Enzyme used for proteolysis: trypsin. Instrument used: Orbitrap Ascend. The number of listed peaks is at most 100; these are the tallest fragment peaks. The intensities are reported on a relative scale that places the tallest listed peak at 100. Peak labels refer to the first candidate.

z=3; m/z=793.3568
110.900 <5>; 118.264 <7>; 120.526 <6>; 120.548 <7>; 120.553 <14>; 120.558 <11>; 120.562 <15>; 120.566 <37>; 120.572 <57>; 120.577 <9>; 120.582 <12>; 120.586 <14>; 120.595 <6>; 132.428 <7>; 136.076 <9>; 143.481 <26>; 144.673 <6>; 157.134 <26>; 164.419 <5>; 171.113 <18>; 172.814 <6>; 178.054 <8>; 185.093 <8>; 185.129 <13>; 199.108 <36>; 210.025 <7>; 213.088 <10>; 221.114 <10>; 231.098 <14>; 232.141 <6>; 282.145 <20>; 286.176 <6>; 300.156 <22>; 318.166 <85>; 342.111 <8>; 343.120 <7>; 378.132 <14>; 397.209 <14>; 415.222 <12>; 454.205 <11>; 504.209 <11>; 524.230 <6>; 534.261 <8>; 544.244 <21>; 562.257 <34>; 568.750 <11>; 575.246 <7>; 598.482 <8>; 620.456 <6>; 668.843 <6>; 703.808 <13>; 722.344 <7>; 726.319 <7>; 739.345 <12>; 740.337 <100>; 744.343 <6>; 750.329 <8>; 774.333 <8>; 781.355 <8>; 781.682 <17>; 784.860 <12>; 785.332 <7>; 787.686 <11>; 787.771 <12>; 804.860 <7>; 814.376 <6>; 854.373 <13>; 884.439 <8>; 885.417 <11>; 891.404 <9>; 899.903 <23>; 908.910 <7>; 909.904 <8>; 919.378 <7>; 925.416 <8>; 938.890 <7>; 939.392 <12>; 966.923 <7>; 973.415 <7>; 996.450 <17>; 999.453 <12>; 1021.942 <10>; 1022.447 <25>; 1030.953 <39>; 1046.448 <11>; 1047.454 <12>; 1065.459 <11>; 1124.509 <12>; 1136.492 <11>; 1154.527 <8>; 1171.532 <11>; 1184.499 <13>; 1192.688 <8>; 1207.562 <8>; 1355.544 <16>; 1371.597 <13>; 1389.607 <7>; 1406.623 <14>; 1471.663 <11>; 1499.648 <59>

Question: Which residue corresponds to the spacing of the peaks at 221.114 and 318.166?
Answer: Difference 97.052, in line with proline (P) (residue mass 97.053).

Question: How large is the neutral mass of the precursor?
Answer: Using (m/z − 1.00728) × 3, the mass is 2377.049 Da.

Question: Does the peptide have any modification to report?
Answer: Affirmative: oxidation on M5.

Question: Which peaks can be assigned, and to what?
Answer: y2 = 221.114, y3 = 318.166, y10 = 1171.532, y16²⁺ = 908.910, b2 = 185.129, b3 = 286.176, b4 = 415.222, b5 = 562.257, b7 = 774.333, b9 = 1065.459, b10 = 1136.492, b16²⁺ = 909.904, b17²⁺ = 966.923, b18²⁺ = 1030.953, y3-H2O = 300.156, y16-H2O²⁺ = 899.903, y17-H2O²⁺ = 973.415, b4-H2O = 397.209, b5-H2O = 544.244, b8-H2O = 919.378, b9-H2O = 1047.454, b18-H2O²⁺ = 1021.942, b18-NH3²⁺ = 1022.447, a2 = 157.134, a5 = 534.261, parent-NH3³⁺ = 787.686, internal TEM(ox) = 378.132, internal PNNQ = 454.205, internal PDYQ = 504.209, internal PDYQA = 575.246, immonium Y = 136.076

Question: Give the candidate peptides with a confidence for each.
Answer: ALTEM(ox)PDYQAADERPNNQPTT (firm)

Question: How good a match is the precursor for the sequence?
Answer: The theoretical value, m/z 793.3570, yields a relative error of -0.3 ppm.